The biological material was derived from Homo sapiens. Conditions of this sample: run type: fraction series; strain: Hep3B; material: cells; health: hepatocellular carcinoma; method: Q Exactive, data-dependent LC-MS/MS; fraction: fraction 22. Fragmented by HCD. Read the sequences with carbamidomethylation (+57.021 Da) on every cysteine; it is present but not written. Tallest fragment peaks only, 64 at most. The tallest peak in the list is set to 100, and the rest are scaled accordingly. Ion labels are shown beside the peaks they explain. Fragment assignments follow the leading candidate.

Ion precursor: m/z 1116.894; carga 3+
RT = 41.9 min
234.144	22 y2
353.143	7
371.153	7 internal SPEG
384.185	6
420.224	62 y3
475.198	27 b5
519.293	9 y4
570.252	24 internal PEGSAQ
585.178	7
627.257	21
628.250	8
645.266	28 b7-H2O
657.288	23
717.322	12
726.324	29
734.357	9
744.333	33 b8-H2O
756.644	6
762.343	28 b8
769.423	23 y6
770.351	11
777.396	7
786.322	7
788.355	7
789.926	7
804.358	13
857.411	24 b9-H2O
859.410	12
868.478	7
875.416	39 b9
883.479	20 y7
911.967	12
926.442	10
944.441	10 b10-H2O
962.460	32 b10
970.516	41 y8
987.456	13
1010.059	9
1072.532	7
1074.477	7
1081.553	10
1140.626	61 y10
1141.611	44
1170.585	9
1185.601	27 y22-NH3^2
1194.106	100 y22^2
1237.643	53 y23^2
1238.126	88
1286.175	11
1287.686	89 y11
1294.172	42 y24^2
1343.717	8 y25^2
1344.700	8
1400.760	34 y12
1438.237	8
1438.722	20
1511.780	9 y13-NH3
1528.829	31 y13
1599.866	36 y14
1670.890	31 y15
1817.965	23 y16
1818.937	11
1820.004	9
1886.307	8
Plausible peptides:
1. SGLGCSTVLSPEGSAQFAAQIFGLSNHLVWSK, probability 99%
Modifications: only the fixed ones
Molecular formula: C149H230N40O46S
Bond coverage: 18 of 31
Taxon: Homo sapiens
Neutral mass: 3347.660 Da
Order not shown by the fragments: S1-C5, S6-T7, P11-Q16, G23-L24, H27-L28, S31-K32